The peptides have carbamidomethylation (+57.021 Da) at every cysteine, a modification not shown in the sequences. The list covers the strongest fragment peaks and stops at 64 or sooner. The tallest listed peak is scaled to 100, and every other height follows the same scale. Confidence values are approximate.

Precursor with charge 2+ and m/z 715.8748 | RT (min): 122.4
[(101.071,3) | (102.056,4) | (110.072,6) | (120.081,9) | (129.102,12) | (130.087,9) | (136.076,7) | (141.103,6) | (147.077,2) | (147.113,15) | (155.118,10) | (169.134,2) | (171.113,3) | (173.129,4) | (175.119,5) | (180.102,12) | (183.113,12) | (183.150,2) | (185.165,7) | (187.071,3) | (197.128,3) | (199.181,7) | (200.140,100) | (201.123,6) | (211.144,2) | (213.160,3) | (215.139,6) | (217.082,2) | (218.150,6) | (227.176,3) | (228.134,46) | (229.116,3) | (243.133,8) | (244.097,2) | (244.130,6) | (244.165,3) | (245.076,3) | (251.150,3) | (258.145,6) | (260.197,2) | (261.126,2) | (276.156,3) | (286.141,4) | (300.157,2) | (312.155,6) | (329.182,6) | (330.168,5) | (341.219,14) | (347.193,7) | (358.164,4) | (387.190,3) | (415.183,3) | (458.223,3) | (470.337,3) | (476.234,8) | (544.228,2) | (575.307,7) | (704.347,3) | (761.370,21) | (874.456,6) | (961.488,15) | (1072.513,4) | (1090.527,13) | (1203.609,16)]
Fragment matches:
- y(1), 147.113
- y(2), 218.150
- y(3), 347.193
- y(4), 476.234
- y(5), 575.307
- y(6), 704.347
- y(7), 761.370
- y(8), 874.456
- y(9), 961.488
- y(10), 1090.527
- y(11), 1203.609
- b(2), 228.134
- b(3), 341.219
- y(1)-H2O, 129.102
- y(1)-NH3, 130.087
- y(2)-NH3, 201.123
- y(3)-H2O, 329.182
- y(3)-NH3, 330.168
- y(4)-H2O, 458.223
- y(10)-H2O, 1072.513
- a(2), 200.140
- int(IG), 171.113
- int(GE), 187.071
- int(IL-CO), 199.181
- int(LE-CO), 215.139
- int(ES), 217.082
- int(IL), 227.176
- int(LE), 243.133
- int(SIG), 258.145
- int(GEV), 286.141
- int(IGE), 300.157
- int(EVE), 358.164
- int(ESIG), 387.190
- int(GEVE), 415.183
- imm E, 102.056
Suggested sequence: NILESIGEVEEAK
Posterior probability: 0.99
Modified residues: none
Calculated monoisotopic mass: 1429.7300 Da
Precursor error: +3.5 ppm
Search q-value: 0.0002
Protein match: Ig-like domain-containing protein (mrps-27, G5ECC9)
Protein positions: 307-319
Observed mass: 1429.735 Da

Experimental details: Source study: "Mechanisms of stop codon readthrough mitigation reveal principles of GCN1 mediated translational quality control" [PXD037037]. The study covers Caenorhabditis elegans and Homo sapiens. The study examines how metazoan cells clear proteins made by stop codon readthrough into the 3′UTR, involving the BAG6 chaperone complex and the ribosome collision sensor GCN1. Proteomics covers affinity pull-downs (GFP-Trap interactome and mRNA pull-down of a YFP reporter) from C. elegans and samples from human HEK293 cells. Proteolytic enzyme: trypsin. Instrument and fragmentation method: Q Exactive HF, HCD.